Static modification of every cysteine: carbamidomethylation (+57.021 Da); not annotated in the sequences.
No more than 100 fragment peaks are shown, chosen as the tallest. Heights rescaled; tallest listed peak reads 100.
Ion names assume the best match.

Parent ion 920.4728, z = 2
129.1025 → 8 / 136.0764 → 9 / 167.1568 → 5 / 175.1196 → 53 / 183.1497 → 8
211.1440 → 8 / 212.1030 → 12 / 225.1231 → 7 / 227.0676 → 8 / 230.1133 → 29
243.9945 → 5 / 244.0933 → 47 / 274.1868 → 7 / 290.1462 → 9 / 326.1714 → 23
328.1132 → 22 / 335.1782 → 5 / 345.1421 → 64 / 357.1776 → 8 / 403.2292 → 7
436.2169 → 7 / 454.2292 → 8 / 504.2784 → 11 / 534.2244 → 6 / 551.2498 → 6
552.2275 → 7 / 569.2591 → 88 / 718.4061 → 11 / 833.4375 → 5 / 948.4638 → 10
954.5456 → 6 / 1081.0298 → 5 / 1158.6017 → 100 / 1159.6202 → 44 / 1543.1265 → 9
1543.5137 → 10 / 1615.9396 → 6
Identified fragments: [(175.1196, "y1+"), (183.1497, "int LP-CO"), (211.1440, "int LP"), (212.1030, "int TQ-H2O"), (225.1231, "b2+"), (230.1133, "int TQ"), (244.0933, "int QD"), (290.1462, "y2+"), (326.1714, "b3+"), (345.1421, "int TQD"), (357.1776, "int QDL"), (403.2292, "y3+"), (436.2169, "b4-H2O+"), (454.2292, "b4+"), (504.2784, "y4+"), (551.2498, "b5-H2O+"), (552.2275, "b5-NH3+"), (569.2591, "b5+"), (718.4061, "y6+"), (833.4375, "y7+"), (948.4638, "y8+"), (1158.6017, "y10+")]
Peptide candidates:
#1 [-17.0265]-QLTQDLPIDDTLTLDR	secure, 99%
PTMs: cyclisation to pyroglutamate on the N-terminus | Chemical formula: C79H130N20O30 | Precursor error: +2.6 ppm | Share of listed intensity explained: 77% | Neutral mass: 1838.931 Da | Residues whose order the peaks leave open: Q1-L2, P7-I8, T11-L12

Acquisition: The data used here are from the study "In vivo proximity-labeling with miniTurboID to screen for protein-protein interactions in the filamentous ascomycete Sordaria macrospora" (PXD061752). The origin of the sample is Sordaria macrospora. Experimental condition: material: mycelium, biotin affinity-enriched proteins; medium: Biomalt maize medium. Proteolysis: trypsin. Instrument | Q Exactive HF. Fragment peaks have been charge-reduced to 1+ wherever their charge could be determined.